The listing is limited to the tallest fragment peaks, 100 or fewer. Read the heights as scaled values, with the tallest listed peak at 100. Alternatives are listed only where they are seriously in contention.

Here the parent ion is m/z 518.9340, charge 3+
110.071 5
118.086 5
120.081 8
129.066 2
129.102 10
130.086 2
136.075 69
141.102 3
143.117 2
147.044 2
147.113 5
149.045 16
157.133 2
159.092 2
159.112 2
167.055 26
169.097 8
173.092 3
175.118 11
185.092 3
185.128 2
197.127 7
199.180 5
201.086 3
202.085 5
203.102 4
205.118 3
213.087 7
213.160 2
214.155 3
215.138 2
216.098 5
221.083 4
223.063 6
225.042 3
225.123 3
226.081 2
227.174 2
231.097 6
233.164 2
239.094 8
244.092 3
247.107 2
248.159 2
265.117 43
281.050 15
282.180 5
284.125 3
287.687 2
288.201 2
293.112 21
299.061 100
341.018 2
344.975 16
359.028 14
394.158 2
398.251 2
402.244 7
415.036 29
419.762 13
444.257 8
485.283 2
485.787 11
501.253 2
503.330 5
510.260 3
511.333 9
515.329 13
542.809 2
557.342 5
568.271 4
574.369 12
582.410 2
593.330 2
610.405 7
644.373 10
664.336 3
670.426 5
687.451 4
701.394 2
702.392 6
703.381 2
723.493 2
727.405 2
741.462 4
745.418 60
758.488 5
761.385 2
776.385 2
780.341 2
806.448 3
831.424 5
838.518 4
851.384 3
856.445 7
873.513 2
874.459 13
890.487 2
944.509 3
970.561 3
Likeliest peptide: NEVNHAIDRVTTSV
Chance of being right: 0.90
Formula: C64H107N21O24
Error: +0.2 ppm
Explained intensity: 5%
Bond coverage: 4 of 13
Protein: Leucine-rich repeat-containing protein 1 (LRRC1, Q9BTT6)
Organism: Homo sapiens
Neutral mass: 1553.780 Da
Order not shown by the fragments: N1-E2, V3-A6, I7-T12
Assignments: 118.09 (y1); 205.12 (y2); 890.49 (y8); 244.09 (b2); 644.37 (y6-H2O); 944.51 (y9-NH3); 226.08 (b2-H2O); 216.10 (a2); 110.07 (imm(H))
Probably mixed in: YETELNLR (2+, m/z 519.27): 175.12 (y1); 288.20 (y2); 293.11 (b2); 394.16 (b3); 402.24 (y3); 515.33 (y4); 745.42 (y6); 874.46 (y7)

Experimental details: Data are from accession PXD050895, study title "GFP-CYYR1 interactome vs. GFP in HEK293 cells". Material from Homo sapiens was analysed. Sample conditions: strain: HEK293; material: cell lysate; extract: GFP-Trap affinity pull-down. Enzymatic digestion was performed using trypsin. Mass spectrometer: Q Exactive HF-X. Fragmentation method: HCD.